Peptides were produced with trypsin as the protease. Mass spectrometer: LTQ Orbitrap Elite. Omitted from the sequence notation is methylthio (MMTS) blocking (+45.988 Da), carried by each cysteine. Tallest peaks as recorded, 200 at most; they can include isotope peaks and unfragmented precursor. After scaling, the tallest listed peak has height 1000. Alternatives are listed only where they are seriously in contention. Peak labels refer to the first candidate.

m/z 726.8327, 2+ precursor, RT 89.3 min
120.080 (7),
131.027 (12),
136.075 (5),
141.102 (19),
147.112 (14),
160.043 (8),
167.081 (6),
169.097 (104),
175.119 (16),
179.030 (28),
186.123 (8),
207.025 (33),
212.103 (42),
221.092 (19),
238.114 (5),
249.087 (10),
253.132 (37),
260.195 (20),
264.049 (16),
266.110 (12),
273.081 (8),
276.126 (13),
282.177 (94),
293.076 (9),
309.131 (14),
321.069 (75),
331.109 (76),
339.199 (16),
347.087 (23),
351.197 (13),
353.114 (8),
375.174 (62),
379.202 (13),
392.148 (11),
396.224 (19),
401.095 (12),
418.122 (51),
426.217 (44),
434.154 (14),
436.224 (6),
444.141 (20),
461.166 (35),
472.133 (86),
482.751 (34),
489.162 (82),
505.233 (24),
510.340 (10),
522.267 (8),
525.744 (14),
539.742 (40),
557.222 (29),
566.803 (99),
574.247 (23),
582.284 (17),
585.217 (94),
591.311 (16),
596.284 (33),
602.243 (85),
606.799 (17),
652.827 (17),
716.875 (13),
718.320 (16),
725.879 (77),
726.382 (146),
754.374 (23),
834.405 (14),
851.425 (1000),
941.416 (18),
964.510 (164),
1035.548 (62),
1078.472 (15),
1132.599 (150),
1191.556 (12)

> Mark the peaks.
immonium Y 136.075, int PA-28 141.102, int PA 169.097, y1 175.119, a2 179.030, b2 207.025, int NP 212.103, int CN 264.049, a3 293.076, b3 321.069, int NPAL 396.224, b4-17 401.095, b4 418.122, y7(2+) 426.217, a5 461.166, b5-17 472.133, b5 489.162, y10(2+) 566.803, a6 574.247, b6-17 585.217, y5 591.311, b6 602.243, p-17(2+) 718.320, y6 754.374, y7-17 834.405, y7 851.425, y8 964.510, y9 1035.548, y10 1132.599

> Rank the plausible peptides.
GCNPALPYTDVTR
Assignment confidence: 99%

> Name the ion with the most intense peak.
Assignment for m/z 851.425: y7, i.e. the last 7 residues (PYTDVTR), charge 1+.